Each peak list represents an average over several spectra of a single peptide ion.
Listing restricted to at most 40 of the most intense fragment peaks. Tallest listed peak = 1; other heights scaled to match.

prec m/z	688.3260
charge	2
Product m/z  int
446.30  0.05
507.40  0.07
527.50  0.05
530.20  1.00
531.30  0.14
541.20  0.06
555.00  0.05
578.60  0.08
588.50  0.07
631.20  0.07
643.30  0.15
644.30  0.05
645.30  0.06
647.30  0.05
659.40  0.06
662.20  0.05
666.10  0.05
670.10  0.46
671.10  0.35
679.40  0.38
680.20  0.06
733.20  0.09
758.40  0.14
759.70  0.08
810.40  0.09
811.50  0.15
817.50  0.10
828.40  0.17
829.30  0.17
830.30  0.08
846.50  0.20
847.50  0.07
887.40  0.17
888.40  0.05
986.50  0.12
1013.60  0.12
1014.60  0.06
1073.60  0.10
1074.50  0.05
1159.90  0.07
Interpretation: NSTSVEDLPGSNR
ID confidence: very strong, 99%
PTMs: none; Chemical formula: C54H90N18O24; Calculated mass: 1374.6375 Da; Share of listed intensity explained: 59%; From protein: NAD reductase coq12 (coq12, Q9UTQ4); Position in protein: 139-151; Species: Schizosaccharomyces pombe; Stretches of unproven order: S2-T3, P9-R13
Fragment ions:
y5 530.20
y5+i 531.30
y12²⁺ 631.20
y6 643.30
y6+i 644.30
precursor-H2O²⁺ 679.40
b7 733.20
y7 758.40
b8-H2O 828.40
b8-NH3 829.30
b8-NH3+i 830.30
b8 846.50
b8+i 847.50
y8 887.40
y8+i 888.40
y9 986.50
y10 1073.60
y10+i 1074.50

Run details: organism=Schizosaccharomyces pombe. Precursors were fragmented using CID. Low-resolution MS/MS; allow 0.5 m/z on fragment masses.